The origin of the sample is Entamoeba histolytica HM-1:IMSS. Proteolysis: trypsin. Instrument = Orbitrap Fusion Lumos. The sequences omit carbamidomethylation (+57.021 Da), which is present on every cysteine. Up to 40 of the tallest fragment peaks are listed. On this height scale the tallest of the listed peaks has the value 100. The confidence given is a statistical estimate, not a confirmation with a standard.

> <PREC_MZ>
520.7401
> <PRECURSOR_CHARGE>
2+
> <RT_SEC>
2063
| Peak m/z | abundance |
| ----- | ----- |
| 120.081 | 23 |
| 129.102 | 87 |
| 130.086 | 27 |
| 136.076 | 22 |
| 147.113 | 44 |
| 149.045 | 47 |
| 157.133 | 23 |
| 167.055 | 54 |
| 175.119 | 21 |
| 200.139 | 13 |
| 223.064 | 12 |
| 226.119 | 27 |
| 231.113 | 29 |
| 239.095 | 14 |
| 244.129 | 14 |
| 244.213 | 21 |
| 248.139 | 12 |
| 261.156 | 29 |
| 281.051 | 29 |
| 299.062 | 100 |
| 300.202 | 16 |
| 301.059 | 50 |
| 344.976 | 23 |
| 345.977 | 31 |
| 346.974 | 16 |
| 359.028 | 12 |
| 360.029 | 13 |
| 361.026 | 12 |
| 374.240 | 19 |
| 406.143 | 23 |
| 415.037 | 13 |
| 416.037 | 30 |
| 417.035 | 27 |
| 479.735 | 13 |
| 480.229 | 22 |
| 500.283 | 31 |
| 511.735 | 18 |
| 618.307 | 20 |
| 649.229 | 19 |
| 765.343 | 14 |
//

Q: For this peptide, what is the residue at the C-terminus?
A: K = lysine.

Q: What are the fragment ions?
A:
Imm-F	120.081
y(1)-H2O	129.102
y(1)-NH3	130.086
y(1)	147.113
y(2)-NH3	244.129
a(2)	248.139
y(2)	261.156
y(3)	374.240
b(3)-NH3	406.143
precursor-H2O 2+	511.735
y(5)	618.307
b(5)-H2O	649.229
y(6)	765.343

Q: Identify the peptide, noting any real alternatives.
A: QFM[Oxidation]EDLNK
Confidence in the match: confident, 99%
Competing matches: nothing close

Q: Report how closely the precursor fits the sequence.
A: Computed m/z 520.7395, giving +1.2 ppm error.